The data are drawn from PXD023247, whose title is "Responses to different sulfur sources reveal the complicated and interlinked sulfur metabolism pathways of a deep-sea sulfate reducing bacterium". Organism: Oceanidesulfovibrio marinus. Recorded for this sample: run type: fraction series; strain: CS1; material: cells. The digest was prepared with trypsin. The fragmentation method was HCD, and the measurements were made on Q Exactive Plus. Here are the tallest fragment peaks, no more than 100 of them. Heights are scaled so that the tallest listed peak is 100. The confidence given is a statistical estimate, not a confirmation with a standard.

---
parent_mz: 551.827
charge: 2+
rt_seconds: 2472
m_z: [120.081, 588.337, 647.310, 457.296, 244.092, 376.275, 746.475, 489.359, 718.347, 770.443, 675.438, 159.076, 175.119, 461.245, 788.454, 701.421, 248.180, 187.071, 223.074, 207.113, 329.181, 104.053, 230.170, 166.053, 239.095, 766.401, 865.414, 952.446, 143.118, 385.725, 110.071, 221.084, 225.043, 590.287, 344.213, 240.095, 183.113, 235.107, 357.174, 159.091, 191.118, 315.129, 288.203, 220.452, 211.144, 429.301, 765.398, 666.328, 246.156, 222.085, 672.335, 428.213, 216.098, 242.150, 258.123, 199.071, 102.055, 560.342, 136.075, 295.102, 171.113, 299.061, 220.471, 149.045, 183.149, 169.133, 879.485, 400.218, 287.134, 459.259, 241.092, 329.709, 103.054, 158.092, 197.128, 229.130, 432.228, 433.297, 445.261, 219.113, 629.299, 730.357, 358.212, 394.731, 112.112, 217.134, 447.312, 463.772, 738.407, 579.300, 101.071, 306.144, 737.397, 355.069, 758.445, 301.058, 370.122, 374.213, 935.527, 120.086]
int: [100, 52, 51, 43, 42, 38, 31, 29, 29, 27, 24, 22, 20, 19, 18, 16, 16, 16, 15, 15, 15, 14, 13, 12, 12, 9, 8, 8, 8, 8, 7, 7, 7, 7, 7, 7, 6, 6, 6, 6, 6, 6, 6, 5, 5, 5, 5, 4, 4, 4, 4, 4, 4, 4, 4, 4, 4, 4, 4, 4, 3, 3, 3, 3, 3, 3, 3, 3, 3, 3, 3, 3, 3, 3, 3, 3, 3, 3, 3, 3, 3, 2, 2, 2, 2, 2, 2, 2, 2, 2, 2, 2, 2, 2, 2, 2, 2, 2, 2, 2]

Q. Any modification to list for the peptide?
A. Modified: yes (a TMT 6/10/11-plex tag on K8).

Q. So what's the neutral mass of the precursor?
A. Multiplying (m/z − 1.00728) by 2 gives a neutral mass of 1101.639 Da.

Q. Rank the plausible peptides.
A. DAGIAWLK(tmt) (near certain)

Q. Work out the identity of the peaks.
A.
  159.08 a2
  159.09 imm(W)
  187.07 b2
  216.10 a3
  230.17 cleaved tag
  242.15 internal-AGI
  244.09 b3
  329.18 a4
  357.17 b4
  376.28 y1
  400.22 a5
  428.21 b5
  489.36 y2
  675.44 y3
  746.48 y4

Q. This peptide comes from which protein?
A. ABC transporter substrate-binding protein (E8L03_18660, A0ABX6NM77), residues 279 to 286 (other genes whose proteins hold it: 1).